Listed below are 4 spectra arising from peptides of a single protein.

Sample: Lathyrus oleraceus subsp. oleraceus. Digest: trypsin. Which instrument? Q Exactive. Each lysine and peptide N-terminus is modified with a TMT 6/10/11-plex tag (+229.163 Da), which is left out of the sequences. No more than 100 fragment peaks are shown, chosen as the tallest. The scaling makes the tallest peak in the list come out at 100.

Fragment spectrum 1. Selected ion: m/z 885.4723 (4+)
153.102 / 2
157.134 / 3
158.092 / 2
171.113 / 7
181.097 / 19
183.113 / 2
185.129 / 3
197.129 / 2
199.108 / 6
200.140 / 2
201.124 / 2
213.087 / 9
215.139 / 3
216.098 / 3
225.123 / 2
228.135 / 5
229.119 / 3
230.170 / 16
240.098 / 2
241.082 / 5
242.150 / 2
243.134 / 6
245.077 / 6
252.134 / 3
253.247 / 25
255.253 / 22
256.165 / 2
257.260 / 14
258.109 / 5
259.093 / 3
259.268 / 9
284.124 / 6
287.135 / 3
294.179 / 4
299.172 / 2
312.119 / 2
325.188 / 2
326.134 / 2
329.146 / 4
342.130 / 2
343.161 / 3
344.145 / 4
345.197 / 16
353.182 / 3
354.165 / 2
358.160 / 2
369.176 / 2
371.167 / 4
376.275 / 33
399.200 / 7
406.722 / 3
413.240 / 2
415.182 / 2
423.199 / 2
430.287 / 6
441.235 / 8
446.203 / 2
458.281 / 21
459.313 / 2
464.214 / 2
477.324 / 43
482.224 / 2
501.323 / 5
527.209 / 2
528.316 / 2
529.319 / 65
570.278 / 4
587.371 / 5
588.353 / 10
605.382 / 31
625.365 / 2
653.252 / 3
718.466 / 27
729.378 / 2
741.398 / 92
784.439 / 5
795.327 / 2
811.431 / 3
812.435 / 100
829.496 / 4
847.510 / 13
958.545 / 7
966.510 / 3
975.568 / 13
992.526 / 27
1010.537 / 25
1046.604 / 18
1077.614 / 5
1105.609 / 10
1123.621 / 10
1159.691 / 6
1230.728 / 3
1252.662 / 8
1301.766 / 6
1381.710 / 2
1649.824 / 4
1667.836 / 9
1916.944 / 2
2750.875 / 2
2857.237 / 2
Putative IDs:
1. DIAPDAPTLEETNANLDEVAALAQELQTK (99%)
Peaks accounted for: 157.13 internal IA-CO, 171.11 internal VA, 181.10 internal PT-H2O, 185.13 internal IA, 197.13 internal TL-H2O, 199.11 internal PT, 200.14 internal NL-CO, 201.12 internal LD-CO, 213.09 internal PD, 215.14 internal TL, 216.10 internal TN, 225.12 internal LE-H2O, 228.14 internal NL, 229.12 internal LD, 230.17 intact tag, 240.10 internal QE-H2O, 241.08 internal EE-H2O, 242.15 internal LQ, 243.13 internal LE, 245.08 internal DE, 256.17 internal AAL, 258.11 internal QE, 259.09 internal EE, 284.12 internal APD, 287.14 internal TNA, 299.17 internal ANL, 326.13 internal DEV-H2O, 329.15 internal AQE, 343.16 internal NLD, 344.15 internal DEV, 345.20 b1, 358.16 internal LDE, 376.28 y1, 415.18 internal DEVA, 430.29 a2, 441.24 internal PTLE, 458.28 b2, 459.31 y2-H2O, 477.32 y2, 482.22 internal PDAPT, 501.32 a3, 529.32 b3, 570.28 internal PTLEE, 587.37 y3-H2O, 588.35 y3-NH3, 605.38 y3, 718.47 y4, 741.40 b5, 784.44 a6, 812.44 b6, 829.50 y5-H2O, 847.51 y5, 958.55 y6-NH3, 975.57 y6, 992.53 b8-H2O, 1010.54 b8, 1046.60 y7, 1105.61 b9-H2O, 1123.62 b9, 1159.69 y8, 1230.73 y9, 1252.66 b10, 1301.77 y10, 1381.71 b11, 1649.82 b14-H2O, 1667.84 b14

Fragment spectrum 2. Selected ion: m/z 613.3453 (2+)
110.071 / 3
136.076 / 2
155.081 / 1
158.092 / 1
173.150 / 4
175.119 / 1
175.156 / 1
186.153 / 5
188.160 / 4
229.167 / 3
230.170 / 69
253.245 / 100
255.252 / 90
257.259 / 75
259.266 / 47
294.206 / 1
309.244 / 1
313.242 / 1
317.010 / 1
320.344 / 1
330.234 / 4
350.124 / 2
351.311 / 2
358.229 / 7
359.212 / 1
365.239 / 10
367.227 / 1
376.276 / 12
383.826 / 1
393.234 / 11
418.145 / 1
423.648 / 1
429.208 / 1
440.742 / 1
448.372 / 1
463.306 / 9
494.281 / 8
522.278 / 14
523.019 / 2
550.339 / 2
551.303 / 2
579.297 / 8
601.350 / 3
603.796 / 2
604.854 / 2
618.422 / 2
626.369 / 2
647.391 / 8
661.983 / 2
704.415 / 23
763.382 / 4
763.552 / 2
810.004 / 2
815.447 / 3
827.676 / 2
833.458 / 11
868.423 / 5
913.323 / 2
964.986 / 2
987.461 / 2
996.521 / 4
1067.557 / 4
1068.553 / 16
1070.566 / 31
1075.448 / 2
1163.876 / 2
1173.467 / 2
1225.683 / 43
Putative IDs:
1. YEGPSSK (99%)
Peaks accounted for: 136.08 imm Y, 230.17 intact tag, 365.24 a1, 376.28 y1, 393.23 b1, 463.31 y2, 494.28 a2, 522.28 b2, 550.34 y3, 551.30 a3, 579.30 b3, 647.39 y4, 704.42 y5, 763.38 b5, 815.45 y6-H2O, 833.46 y6, 1225.68 p

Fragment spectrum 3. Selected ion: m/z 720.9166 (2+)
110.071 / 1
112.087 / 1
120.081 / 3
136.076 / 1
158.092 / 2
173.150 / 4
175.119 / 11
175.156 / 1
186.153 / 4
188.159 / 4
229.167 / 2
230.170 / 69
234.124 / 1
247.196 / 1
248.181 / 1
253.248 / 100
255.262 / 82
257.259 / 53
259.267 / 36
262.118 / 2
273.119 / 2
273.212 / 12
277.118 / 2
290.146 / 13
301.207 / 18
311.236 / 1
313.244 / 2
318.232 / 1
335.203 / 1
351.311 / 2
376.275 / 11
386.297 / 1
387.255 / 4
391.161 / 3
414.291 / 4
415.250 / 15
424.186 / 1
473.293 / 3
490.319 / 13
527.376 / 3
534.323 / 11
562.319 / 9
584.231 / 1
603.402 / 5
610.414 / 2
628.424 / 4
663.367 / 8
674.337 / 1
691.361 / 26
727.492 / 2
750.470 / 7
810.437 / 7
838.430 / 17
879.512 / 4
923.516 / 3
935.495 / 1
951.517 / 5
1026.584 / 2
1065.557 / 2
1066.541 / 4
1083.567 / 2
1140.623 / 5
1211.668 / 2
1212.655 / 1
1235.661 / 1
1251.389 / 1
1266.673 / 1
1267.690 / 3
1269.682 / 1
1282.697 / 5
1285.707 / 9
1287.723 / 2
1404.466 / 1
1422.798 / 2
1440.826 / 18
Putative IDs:
1. ANFEFINK (99%)
Peaks accounted for: 120.08 imm F, 230.17 intact tag, 273.21 a1, 301.21 b1, 376.28 y1, 387.26 a2, 391.16 internal NFE, 415.25 b2, 424.19 internal FEF, 473.29 y2-NH3, 490.32 y2, 534.32 a3, 562.32 b3, 603.40 y3, 663.37 a4, 674.34 b4-NH3, 691.36 b4, 750.47 y4, 810.44 a5, 838.43 b5, 879.51 y5, 923.52 a6, 951.52 b6, 1026.58 y6, 1065.56 b7, 1140.62 y7, 1440.83 p

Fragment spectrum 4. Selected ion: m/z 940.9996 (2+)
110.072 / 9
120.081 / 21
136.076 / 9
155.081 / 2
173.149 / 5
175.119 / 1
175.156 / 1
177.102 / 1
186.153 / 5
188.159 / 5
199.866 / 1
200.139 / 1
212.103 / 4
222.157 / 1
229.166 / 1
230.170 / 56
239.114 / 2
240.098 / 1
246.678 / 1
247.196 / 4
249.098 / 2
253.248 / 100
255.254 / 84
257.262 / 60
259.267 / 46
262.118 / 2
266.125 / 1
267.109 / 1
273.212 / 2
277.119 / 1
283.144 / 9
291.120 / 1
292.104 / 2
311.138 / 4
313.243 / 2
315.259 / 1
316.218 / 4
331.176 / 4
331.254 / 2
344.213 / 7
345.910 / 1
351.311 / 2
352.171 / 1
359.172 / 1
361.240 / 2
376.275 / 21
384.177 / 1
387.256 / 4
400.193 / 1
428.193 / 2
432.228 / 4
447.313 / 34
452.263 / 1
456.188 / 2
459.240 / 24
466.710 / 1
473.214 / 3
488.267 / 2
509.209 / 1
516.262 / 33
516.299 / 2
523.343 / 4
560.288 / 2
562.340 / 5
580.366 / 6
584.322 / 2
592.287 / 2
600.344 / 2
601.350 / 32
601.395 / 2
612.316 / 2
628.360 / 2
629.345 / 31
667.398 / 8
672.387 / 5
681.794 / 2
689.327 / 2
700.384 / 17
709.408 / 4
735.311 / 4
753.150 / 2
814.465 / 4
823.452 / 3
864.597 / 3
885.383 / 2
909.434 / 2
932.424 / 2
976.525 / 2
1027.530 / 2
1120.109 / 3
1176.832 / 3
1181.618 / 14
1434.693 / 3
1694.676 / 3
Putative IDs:
1. NDGIAPGGFNFDAK (99%)
Peaks accounted for: 120.08 imm F, 212.10 internal PGG, 230.17 intact tag, 262.12 internal GGF, 316.22 a1, 344.21 b1, 359.17 internal PGGF, 376.28 y1, 447.31 y2, 459.24 b2, 473.21 internal PGGFN, 488.27 a3, 516.26 b3, 562.34 y3, 601.35 a4, 612.32 b4-NH3, 629.35 b4, 672.39 a5, 700.38 b5, 709.41 y4, 823.45 y5, 1181.62 y9, 1434.69 b12

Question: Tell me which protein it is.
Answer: Xylose isomerase (KIW84_040385, A0A9D4XA28, Pisum sativum).

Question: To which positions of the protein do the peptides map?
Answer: YEGPSSK (56-62), ANFEFINK (128-135), DIAPDAPTLEETNANLDEVAALAQELQTK (147-175), NDGIAPGGFNFDAK (371-384).

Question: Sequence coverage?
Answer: The protein has 479 residues and they cover 58 of them (12%).